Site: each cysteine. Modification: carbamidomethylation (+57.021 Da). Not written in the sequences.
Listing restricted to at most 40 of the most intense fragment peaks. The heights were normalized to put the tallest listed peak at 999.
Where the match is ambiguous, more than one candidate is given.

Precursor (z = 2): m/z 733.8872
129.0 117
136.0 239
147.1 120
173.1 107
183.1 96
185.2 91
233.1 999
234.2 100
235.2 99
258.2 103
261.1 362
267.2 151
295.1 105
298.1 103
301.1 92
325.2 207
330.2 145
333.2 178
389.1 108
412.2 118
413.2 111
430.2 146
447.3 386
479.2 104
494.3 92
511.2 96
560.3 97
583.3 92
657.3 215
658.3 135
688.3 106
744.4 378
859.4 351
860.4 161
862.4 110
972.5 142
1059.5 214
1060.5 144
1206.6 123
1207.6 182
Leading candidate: FIFSIDSPINWK (almost certain)
Theoretical neutral mass: 1465.7606 Da
Precursor mass error: -0.5 ppm
Cleavages seen: 10 of 11
Source protein: Glycosyl transferase, group 1 (Tery_1360, Q116A2)
Residues: 676-687
Residues the ladder does not order: F1-I2
Marked peaks:
| m/z | ion |
|---|---|
| 129.0 | y1-H2O |
| 147.1 | y1 |
| 233.1 | a2 |
| 261.1 | b2 |
| 333.2 | y2 |
| 430.2 | y3-NH3 or y7(2+) |
| 447.3 | y3 |
| 560.3 | y4 |
| 657.3 | y5 |
| 744.4 | y6 |
| 859.4 | y7 |
| 860.4 | y7 M+1 |
| 972.5 | y8 |
| 1059.5 | y9 |
| 1060.5 | y9 M+1 |
| 1206.6 | y10 |

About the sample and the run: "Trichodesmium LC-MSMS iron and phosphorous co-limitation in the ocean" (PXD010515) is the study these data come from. The biological source of the sample is Trichodesmium erythraeum IMS101. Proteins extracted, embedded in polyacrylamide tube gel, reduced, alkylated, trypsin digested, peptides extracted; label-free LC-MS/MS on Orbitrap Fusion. The sample: strain: IMS101. The proteins had been digested by trypsin. The spectra were recorded on Orbitrap Fusion. Fragments were measured at unit resolution, so match them within 0.5 m/z.